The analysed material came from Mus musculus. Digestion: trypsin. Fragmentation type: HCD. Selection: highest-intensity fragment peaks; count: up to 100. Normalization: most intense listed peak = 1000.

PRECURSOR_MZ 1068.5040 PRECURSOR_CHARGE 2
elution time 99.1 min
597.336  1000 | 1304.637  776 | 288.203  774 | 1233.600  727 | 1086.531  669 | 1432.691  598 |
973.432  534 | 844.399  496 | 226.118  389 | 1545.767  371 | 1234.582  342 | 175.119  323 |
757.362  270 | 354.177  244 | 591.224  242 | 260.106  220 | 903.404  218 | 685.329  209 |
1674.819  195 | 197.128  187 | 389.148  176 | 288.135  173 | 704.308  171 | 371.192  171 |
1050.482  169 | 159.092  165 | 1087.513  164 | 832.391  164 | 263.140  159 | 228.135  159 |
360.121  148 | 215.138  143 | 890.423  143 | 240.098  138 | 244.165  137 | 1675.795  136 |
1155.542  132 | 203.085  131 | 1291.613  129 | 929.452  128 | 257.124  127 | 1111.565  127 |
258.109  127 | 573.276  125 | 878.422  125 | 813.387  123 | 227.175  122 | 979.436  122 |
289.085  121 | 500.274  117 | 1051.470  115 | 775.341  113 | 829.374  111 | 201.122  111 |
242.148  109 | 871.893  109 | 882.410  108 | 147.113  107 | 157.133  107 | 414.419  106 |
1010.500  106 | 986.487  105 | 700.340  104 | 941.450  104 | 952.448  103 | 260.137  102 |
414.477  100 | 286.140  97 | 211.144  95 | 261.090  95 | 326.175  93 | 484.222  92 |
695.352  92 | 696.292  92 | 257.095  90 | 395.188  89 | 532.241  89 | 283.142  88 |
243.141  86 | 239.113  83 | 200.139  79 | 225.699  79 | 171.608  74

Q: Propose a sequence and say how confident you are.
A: AMMQELQAFLESC[Carbamidomethyl]PPDLR
Confidence: 99%

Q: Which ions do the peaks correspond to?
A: [(175.119, "y1"), (203.085, "b2"), (240.098, "internal-QE-H2O"), (242.148, "internal-LQ"), (258.109, "internal-QE"), (260.106, "internal-MQ"), (288.203, "y2"), (371.192, "internal-QEL"), (389.148, "internal-MQE"), (500.274, "y4"), (591.224, "b5"), (597.336, "y5"), (704.308, "b6"), (757.362, "y6"), (844.399, "y7"), (903.404, "b8"), (973.432, "y8"), (1050.482, "b9"), (1086.531, "y9"), (1233.600, "y10"), (1304.637, "y11"), (1432.691, "y12"), (1545.767, "y13"), (1674.819, "y14")]

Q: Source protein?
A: AP-1 complex subunit gamma-like 2 (Ap1g2, O88512), residues 381 to 398.

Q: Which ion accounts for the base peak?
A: The peak at m/z 597.336 comes from y5, that is, the last 5 residues (PPDLR), charge 1+.